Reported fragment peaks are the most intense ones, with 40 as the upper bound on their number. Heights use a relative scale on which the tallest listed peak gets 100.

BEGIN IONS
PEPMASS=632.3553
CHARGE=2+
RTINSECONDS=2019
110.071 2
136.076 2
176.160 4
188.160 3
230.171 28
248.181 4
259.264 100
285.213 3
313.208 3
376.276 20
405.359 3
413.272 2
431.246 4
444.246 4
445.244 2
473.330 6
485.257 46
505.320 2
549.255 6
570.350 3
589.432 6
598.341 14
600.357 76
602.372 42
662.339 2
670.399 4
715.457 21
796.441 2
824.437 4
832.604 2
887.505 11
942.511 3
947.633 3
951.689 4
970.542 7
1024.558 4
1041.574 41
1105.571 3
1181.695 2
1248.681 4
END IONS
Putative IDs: {"[TMT6plex]-M[Oxidation]GDIPEK[TMT6plex]": 0.99}
Mods: a TMT 6/10/11-plex tag on the N-terminus, oxidation on M1 and a TMT 6/10/11-plex tag on K7 | Elemental formula: C49[13C]8H96N10[15N]2O17S | Calculated monoisotopic mass: 1262.6946 Da | Precursor mass error: +1.1 ppm | Source protein: Putative sulfurtransferase YtwF (ytwF, O32072) | Taxon: Bacillus subtilis
Fragment annotation: 600.36 (precursor-64^2), 485.26 (b3-64), 602.37 (y3), 230.17 (whole tag), 715.46 (y4), 376.28 (y1), 598.34 (b4-64), 887.51 (y6), 549.26 (b3), 824.44 (b6-64), 505.32 (y2), 662.34 (b4)

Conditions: The sample was taken from Bacillus subtilis PY79. The sample: strain: PY79; material: mature spores; extract: high pH reversed-phase peptide fraction; fraction: 2. Digestion: trypsin. Spectra from Orbitrap Fusion.